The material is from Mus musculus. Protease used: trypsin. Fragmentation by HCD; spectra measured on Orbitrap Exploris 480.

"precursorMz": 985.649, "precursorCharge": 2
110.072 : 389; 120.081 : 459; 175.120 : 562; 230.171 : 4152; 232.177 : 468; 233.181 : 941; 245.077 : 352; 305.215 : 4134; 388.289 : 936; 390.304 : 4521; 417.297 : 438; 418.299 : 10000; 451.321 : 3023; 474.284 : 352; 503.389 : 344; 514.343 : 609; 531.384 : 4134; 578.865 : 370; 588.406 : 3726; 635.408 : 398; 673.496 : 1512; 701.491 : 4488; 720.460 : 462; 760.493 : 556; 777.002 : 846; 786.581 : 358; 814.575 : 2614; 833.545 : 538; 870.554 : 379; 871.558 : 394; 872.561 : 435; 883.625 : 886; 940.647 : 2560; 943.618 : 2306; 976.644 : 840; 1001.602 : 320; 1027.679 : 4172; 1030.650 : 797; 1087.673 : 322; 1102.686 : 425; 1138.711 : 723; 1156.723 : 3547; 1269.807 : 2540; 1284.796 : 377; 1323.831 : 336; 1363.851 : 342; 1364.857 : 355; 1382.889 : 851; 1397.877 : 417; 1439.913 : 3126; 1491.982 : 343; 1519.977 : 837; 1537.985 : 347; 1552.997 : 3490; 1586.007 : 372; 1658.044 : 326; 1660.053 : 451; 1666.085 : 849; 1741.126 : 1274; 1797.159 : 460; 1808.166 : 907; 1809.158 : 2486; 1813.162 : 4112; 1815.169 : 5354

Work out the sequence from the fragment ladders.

The precursor is at m/z 985.649, its charge is 2+, and its neutral mass is 1969.283 Da.

y ladder from the C-terminus, baseline water + proton = 19.018:
y1 451.321: +432.303 = K(+304.21)
y2 883.625: +432.304 = K(+304.21)
y3 940.647: +57.022 = G
y4 1027.679: +87.032 = S
y5 1156.723: +129.044 = E
y6 1269.807: +113.084 = L/I
y7 1382.889: +113.082 = L/I
y8 1439.913: +57.024 = G
y9 1552.997: +113.084 = L/I
The gap from the last y ion to the whole peptide (MH+) is 417.29, which corresponds to L/I with the terminal +304.21

We read the b series from the N-terminus, starting from a proton (1.007):
b1 418.299: +417.292 = L/I with the terminal +304.21
b2 531.384: +113.085 = L/I
b3 588.406: +57.022 = G
b4 701.491: +113.085 = L/I
b5 814.575: +113.084 = L/I
b6 943.618: +129.043 = E
b7 1030.650: +87.032 = S
b8 1087.673: +57.023 = G
b9 1519.977: +432.304 = K(+304.21)
From the final b ion to the whole peptide (MH+ minus water): 432.30 = K(+304.21)

matched_peptide = (tmtpro)-ILGLIESGK(tmtpro)K(tmtpro); calculated_mass = 1969.276 Da. The steps do not tell L from I, so the letters chosen there are not shown by the ladders.

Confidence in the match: 0.99
Annotation:
cleaved tag: 305.215
a1: 390.304
b1: 418.299
y1: 451.321
a2: 503.389
b2: 531.384
y5 2+: 578.865
b3: 588.406
y6 2+: 635.408
a4: 673.496
b4: 701.491
y8 2+: 720.460
b9 2+: 760.493
y9 2+: 777.002
a5: 786.581
b5: 814.575
y2: 883.625
y3: 940.647
b6: 943.618
precursor-H2O 2+: 976.644
y4: 1027.679
b7: 1030.650
b8: 1087.673
y5-H2O: 1138.711
y5: 1156.723
y6: 1269.807
y7: 1382.889
y8: 1439.913
a9: 1491.982
b9: 1519.977
y9: 1552.997